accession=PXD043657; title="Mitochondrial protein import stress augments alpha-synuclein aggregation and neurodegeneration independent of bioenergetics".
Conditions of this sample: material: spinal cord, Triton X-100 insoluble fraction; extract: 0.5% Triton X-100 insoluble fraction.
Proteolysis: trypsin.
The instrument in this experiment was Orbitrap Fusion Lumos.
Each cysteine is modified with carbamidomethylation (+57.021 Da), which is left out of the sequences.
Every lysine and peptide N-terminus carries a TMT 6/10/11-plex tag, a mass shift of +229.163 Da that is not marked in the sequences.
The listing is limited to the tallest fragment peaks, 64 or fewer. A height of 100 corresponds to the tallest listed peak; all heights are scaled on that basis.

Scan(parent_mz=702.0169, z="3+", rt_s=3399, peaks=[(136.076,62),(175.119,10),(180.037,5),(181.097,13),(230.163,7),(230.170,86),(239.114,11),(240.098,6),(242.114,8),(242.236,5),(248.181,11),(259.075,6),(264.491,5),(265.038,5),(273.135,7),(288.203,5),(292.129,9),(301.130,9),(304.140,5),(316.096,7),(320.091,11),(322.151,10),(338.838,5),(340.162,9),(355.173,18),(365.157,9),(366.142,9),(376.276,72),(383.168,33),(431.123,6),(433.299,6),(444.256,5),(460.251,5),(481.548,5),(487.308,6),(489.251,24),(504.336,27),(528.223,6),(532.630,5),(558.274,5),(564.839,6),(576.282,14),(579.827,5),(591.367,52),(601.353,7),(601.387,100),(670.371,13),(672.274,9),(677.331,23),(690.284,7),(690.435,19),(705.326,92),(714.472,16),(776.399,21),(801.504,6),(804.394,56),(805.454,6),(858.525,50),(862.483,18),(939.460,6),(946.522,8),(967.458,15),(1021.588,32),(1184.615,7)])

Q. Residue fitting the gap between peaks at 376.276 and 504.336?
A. For a gap of 128.060, the match is glutamine (Q), with residue mass 128.059.

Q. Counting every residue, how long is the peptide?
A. The peptide is 15 residues long.

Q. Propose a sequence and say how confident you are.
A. SGDSEVYQM(ox)GDVSQK
How sure: very strong, 99%
Not ruled out: none in contention

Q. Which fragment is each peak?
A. 136.076 -> Imm-Y; 230.170 -> tag ion; 292.129 -> int(YQ); 320.091 -> int(M(ox)GD); 376.276 -> y1; 487.308 -> y2-NH3; 489.251 -> b3; 504.336 -> y2; 558.274 -> b4-H2O; 576.282 -> b4; 591.367 -> y3; 677.331 -> a5; 690.435 -> y4; 705.326 -> b5; 776.399 -> a6; 804.394 -> b6; 862.483 -> y6; 939.460 -> a7; 967.458 -> b7